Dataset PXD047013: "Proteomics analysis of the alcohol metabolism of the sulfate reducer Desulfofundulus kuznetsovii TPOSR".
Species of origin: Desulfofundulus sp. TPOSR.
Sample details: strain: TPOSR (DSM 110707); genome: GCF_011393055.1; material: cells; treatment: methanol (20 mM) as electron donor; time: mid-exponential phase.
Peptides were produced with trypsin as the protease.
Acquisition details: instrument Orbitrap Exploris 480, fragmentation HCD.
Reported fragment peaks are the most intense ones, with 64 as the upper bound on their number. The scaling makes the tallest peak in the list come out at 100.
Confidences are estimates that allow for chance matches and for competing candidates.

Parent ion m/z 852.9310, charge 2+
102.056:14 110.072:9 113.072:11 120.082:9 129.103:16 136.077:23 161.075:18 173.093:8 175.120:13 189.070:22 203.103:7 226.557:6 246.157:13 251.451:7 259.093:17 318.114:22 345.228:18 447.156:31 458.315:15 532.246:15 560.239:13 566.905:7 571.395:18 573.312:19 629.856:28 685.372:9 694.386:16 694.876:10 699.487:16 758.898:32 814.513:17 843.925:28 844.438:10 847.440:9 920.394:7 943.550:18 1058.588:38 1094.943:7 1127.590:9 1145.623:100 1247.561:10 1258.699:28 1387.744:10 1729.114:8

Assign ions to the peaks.
- Imm-E, 102.06
- a2, 161.08
- y1, 175.12
- b2, 189.07
- y2, 246.16
- int(EE), 259.09
- b3, 318.11
- y3, 345.23
- b4, 447.16
- y4, 458.32
- a5, 532.25
- b5, 560.24
- y5, 571.40
- y10^2+, 573.31
- y11^2+, 629.86
- y12-H2O^2+, 685.37
- y12^2+, 694.39
- y6, 699.49
- y13^2+, 758.90
- y7, 814.51
- p-H2O^2+, 843.93
- y8, 943.55
- y9, 1058.59
- y10, 1145.62
- b11, 1247.56
- y11, 1258.70
- y12, 1387.74

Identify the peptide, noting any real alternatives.
GMEELSDEDKLIVAR
Reliability: confident, 99%
Lower-ranked matches: -

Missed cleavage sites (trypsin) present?
1: after K10.